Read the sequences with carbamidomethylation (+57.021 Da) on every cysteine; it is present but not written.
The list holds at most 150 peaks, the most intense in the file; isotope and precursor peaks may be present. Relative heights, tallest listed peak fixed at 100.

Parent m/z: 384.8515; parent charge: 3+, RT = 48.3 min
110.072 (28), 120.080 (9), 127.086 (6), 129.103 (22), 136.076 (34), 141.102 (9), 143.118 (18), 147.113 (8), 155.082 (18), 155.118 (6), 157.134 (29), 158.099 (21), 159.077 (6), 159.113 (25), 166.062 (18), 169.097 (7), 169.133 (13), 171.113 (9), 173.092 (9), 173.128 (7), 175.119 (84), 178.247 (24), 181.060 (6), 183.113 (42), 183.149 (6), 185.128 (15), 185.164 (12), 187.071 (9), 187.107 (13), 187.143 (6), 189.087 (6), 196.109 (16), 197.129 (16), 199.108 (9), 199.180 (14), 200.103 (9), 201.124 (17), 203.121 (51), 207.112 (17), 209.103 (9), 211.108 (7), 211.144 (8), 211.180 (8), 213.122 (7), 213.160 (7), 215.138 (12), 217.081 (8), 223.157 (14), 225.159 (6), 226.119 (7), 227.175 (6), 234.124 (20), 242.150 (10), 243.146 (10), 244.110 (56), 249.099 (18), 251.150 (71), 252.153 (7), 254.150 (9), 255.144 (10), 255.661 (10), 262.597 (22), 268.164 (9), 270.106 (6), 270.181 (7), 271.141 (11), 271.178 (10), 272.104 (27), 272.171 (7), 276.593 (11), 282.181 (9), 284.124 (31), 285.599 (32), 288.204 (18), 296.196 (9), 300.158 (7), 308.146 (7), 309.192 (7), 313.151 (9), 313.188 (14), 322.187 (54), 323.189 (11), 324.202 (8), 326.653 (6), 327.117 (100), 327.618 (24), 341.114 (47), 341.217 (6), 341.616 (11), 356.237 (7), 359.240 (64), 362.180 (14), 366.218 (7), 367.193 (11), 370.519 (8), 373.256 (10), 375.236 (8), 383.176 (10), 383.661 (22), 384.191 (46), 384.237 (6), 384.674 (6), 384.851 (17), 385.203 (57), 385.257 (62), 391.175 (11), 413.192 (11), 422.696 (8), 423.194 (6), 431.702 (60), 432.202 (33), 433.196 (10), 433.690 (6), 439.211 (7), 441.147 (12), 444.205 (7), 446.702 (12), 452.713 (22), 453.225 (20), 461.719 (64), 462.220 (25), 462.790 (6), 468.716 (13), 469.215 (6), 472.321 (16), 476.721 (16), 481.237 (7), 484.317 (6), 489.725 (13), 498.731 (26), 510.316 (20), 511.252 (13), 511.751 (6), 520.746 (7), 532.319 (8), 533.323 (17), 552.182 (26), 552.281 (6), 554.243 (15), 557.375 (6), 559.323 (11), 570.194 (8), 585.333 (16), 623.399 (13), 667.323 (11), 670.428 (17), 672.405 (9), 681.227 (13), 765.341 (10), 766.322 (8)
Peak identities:
  175.119 y1
  203.121 a2
  271.178 y2-NH3
  288.204 y2
  308.146 y8³⁺
  359.240 y3
  384.851 prec³⁺
  413.192 y7²⁺
  452.713 y8-H2O²⁺
  461.719 y8²⁺
  462.220 y8²⁺ 13C
  472.321 y4
  511.252 y9²⁺
  511.751 y9²⁺ 13C
  552.182 b5
  681.227 b6
Likeliest peptide: MVPGEEIAIR + a calcium ion in place of two protons (+37.947 Da) (site open) (strong)
Precursor neutral mass: 1151.533 Da

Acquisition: Sample: Moorella thermoacetica ATCC 39073. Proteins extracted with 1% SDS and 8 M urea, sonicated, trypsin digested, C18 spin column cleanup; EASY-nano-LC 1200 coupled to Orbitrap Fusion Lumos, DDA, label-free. Recorded for this sample: strain: ATCC 39073. Protein digestion was performed with trypsin. Tandem mass spectra were obtained on Orbitrap Fusion Lumos by means of HCD fragmentation.